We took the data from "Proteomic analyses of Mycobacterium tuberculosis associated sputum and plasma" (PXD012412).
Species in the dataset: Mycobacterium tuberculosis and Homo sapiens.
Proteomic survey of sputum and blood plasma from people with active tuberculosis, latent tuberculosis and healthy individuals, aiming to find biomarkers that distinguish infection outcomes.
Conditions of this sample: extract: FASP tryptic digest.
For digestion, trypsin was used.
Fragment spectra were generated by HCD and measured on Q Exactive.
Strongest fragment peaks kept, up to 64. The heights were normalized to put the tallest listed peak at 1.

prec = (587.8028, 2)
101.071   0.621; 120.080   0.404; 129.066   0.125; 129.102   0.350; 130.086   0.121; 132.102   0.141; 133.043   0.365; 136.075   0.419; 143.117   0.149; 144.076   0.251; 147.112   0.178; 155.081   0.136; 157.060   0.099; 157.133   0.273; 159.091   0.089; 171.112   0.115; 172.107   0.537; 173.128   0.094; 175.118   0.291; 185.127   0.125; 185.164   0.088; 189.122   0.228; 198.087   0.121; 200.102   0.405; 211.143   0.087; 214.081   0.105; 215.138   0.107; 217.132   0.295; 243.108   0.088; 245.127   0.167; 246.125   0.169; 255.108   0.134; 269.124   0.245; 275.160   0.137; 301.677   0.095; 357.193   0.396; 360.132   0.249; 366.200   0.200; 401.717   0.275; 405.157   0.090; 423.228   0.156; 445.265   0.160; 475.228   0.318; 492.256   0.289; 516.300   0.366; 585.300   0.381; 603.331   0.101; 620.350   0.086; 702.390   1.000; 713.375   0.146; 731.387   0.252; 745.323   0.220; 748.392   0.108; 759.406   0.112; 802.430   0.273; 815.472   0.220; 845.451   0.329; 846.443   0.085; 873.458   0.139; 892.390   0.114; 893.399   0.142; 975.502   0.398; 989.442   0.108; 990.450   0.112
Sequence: [Carbamidomethyl]-AAC[Carbamidomethyl]LPLPGYR
Assignment confidence: 85%
Could also be: n/a
PTMs: carbamidomethylation on the N-terminus and carbamidomethylation on C3; Theoretical neutral mass: 1173.5965 Da; Precursor error: -4.6 ppm; Explained intensity: 37%; Cleavages seen: 6 of 9; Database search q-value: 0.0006; From protein: Plastin-2 (LCP1, P13796); Observed mass: 1173.591 Da; Order not shown by the fragments: P5-L6, P7-Y9
Peak annotations: {"a1": 101.071, "b1": 129.066, "immonium C(cam)": 133.043, "immonium Y": 136.075, "a2": 172.107, "y1": 175.118, "b2": 200.102, "b3": 360.132, "y4-NH3": 475.228, "y4": 492.256, "y6": 702.390, "y7": 815.472, "y8": 975.502}